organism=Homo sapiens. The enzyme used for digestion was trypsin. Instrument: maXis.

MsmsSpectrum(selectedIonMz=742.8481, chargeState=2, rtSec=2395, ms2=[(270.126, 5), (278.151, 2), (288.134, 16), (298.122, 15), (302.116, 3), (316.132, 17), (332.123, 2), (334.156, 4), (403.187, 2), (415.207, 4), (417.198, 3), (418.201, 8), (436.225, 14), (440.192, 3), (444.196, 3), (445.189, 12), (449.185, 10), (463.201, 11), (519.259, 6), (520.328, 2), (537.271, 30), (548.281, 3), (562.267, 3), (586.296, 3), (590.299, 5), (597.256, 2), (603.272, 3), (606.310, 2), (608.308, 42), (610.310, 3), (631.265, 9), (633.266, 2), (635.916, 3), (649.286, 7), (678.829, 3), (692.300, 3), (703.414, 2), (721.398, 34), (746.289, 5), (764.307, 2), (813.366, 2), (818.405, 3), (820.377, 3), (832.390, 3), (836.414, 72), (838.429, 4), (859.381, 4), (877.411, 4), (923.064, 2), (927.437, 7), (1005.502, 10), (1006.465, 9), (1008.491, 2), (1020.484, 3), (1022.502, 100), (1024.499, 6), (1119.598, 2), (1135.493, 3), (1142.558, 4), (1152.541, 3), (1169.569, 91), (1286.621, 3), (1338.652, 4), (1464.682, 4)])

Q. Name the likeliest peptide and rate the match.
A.
#1 EWFWDLATGTMK - very strong, 99%

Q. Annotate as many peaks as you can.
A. y2 278.151; y4 436.225; y5 537.271; y6 608.308; y7 721.398; y8 836.414; y9 1022.502; y10 1169.569; b2 316.132; b3 463.201; b4 649.286; b5 764.307; y5-18 519.259; y6-18 590.299; y8-18 818.405; y10-17 1152.541; b2-18 298.122; b3-18 445.189; b4-18 631.265; b5-18 746.289; b6-18 859.381; a2 288.134; int(WD) 302.116; int(WF) 334.156; int(FWD) 449.185; int(FWDL) 562.267

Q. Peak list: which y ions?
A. y2, y4, y5, y6, y7, y8, y9 and y10.

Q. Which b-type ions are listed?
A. b2, b3, b4 and b5.